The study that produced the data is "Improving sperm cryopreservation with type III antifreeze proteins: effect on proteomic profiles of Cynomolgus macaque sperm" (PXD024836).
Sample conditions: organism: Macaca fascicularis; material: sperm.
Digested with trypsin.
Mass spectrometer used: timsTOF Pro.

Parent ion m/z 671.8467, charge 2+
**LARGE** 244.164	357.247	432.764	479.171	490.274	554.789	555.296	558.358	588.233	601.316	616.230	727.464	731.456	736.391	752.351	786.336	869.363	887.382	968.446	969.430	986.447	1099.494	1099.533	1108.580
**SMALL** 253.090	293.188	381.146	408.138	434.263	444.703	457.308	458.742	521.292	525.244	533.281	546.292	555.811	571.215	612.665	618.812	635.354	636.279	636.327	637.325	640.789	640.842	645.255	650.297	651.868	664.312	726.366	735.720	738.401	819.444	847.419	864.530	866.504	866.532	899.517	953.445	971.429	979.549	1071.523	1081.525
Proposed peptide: AYEDHGITVLPK (confidence 0.99)
Modified residues: none | Share of listed intensity explained: 54% | Bond coverage: 9 of 11 | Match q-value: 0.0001 | Precursor neutral mass: 1341.679 Da
Fragment matches: 244.164 is y(2); 357.247 is y(3); 727.464 is y(7); 864.530 is y(8); 432.764 is y(8)++; 979.549 is y(9); 490.274 is y(9)++; 1108.580 is y(10); 636.327 is y(11)++; 479.171 is b(4); 616.230 is b(5); 786.336 is b(7); 887.382 is b(8); 986.447 is b(9); 1099.533 is b(10); 546.292 is y(10)-NH3++; 869.363 is b(8)-H2O; 968.446 is b(9)-H2O; 1081.525 is b(10)-H2O; 588.233 is a(5); 253.090 is internal DH; 408.138 is internal YED